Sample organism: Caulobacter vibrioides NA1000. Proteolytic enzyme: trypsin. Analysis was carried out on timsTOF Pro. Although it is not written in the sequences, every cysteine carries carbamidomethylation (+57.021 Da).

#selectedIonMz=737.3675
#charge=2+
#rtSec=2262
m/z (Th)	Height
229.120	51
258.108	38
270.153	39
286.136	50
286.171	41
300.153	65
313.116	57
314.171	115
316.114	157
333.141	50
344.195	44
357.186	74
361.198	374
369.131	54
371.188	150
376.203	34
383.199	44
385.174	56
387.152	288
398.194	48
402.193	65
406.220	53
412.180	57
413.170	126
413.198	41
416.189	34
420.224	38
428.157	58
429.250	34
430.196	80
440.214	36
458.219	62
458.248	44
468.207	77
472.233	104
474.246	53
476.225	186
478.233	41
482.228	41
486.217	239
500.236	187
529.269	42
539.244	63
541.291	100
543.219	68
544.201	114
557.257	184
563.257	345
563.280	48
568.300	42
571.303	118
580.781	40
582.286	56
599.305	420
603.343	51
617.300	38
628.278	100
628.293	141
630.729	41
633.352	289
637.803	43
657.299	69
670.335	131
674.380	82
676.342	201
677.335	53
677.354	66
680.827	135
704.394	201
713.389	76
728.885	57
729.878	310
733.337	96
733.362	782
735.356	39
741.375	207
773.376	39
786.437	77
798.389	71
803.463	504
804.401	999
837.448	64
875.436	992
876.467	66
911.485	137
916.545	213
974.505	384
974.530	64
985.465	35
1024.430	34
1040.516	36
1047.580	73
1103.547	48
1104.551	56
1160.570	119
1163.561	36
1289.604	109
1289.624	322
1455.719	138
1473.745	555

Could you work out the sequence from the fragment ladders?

Converting the precursor at m/z 737.3675 (2+) to neutral mass gives 1472.720 Da.

Stepping through the y ions from the C-terminus, beginning from water plus a proton (19.018):
y2 361.198: +342.180 = maybe R + W; order not shown
y3 476.225: +115.027 = D
y4 563.257: +87.032 = S
y5 676.342: +113.085 = L/I
y6 733.362: +57.020 = G
y7 804.401: +71.039 = A
y8 875.436: +71.035 = A
y9 974.505: +99.069 = V
y10 1103.547: +129.042 = E
y11 1160.570: +57.023 = G
y12 1289.604: +129.034 = E
From the last y ion up to MH+: 184.12 = maybe A + L/I; order not shown

Beginning at a proton (1.007), read the b ions from the N-terminus:
b 314.171: +313.164 = residues left unassigned
b 371.188: +57.017 = G
b 500.236: +129.048 = E
b 599.305: +99.069 = V
b 670.335: +71.030 = A
b 741.375: +71.040 = A
b 911.485: +170.110 = maybe A + V, or G + L/I; order not shown

Putting the steps together: {184.12}EGEVAAGLSD{342.180}. This is not a full sequence. Leu and Ile weigh the same, so both are written L.

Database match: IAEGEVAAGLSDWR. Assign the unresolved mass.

IA weighs 184.121, for the gap of 184.12.
WR weighs 342.180, for the gap of 342.180.
The whole peptide comes to 1472.726 Da, against 1472.720 measured.

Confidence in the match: high, 99%
Explained peaks: 804.40 [y7], 875.44 [y8], 733.36 [y6], 599.31 [b6], 974.51 [y9], 361.20 [y2], 563.26 [y4], 387.15 [int. AEGE], 741.38 [b8], 676.34 [y5], 500.24 [b5], 476.23 [y3], 316.11 [int. EGE], 371.19 [b4], 911.49 [b10], 680.83 [y13^2+], 670.34 [b7], 1160.57 [y11], 314.17 [b3], 1289.60 [y12], 300.15 [int. EVA], 458.22 [y3-H2O], 1104.55 [y10 iso1], 229.12 [int. EV], 1103.55 [y10], 482.23 [b5-H2O], 258.11 [int. AEG]